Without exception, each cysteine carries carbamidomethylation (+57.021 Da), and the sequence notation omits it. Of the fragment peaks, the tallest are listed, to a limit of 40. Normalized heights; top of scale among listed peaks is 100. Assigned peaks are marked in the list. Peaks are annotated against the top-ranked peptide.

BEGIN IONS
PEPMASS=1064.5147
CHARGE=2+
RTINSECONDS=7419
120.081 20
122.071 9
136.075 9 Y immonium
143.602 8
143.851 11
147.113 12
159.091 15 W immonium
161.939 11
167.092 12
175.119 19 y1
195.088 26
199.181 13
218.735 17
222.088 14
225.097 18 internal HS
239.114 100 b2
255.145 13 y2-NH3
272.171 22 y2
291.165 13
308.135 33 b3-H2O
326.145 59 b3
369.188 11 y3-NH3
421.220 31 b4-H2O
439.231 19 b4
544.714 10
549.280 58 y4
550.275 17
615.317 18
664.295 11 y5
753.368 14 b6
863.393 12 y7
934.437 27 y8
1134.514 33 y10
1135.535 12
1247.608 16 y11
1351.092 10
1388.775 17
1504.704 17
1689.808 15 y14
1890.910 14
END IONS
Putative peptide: THSLWQQLAEAQADYNPR (very strong)
Modifications: none | Chemical formula: C93H138N28O30 | Calculated mass: 2127.0134 Da | Precursor error: +0.7 ppm | Bond coverage: 12 of 17 | Protein match: Curved DNA-binding protein (cbpA, B4ET68) | Protein positions: 291-308 | Species: Proteus mirabilis | Measured neutral mass: 2127.015 Da

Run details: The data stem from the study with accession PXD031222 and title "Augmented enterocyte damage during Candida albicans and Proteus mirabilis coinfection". Species in the dataset: Candida albicans and Proteus mirabilis HI4320. Sample conditions: strain: HI4320; medium: KBM cell culture medium; treatment: none (unconditioned medium); time: 5 h. The digesting enzyme was trypsin. Spectra from Q Exactive HF.